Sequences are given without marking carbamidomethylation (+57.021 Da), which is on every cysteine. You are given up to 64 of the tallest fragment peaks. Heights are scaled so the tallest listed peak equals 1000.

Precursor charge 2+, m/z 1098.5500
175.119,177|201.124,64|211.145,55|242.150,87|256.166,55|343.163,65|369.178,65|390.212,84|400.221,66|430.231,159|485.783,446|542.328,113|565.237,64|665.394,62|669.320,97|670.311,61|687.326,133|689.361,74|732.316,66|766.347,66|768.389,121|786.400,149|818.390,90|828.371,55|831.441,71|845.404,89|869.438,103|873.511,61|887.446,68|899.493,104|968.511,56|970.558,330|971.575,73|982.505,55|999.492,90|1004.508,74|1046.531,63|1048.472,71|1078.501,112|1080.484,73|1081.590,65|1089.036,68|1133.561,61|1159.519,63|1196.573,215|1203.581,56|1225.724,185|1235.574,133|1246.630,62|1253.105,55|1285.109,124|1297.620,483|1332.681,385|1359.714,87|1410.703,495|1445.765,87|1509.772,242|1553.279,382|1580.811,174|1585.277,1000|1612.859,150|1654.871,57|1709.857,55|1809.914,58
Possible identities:
1. GETVTQAVITVPAYFNDSQR	90%
Molecular formula: C96H150N26O33 | Monoisotopic mass: 2195.0859 Da | Error: -0.2 ppm | Intensity explained: 34% | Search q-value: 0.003 | Termini: one end was not made by the enzyme | Order taken from the database: G1-V4, T5-Q6, V11-Y14, F15-D17, S18-Q19
Peak identities:
175.119	y1
369.178	b4-H2O
390.212	y3
400.221	VTQA internal
430.231	TVTQ internal
669.320	b7-H2O
670.311	b7-NH3
687.326	b7
766.347	y6
768.389	b8-H2O
786.400	b8
1080.484	y9-NH3
1081.590	b11-H2O
1196.573	y10
1297.620	y11
1410.703	y12
1509.772	y13
1580.811	y14
1809.914	y16

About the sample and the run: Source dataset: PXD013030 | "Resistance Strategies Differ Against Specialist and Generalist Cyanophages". Conditions of this sample: organism: Synechococcus; treatment: cyanophage infection. The digestion used trypsin. Setup: Q Exactive, HCD.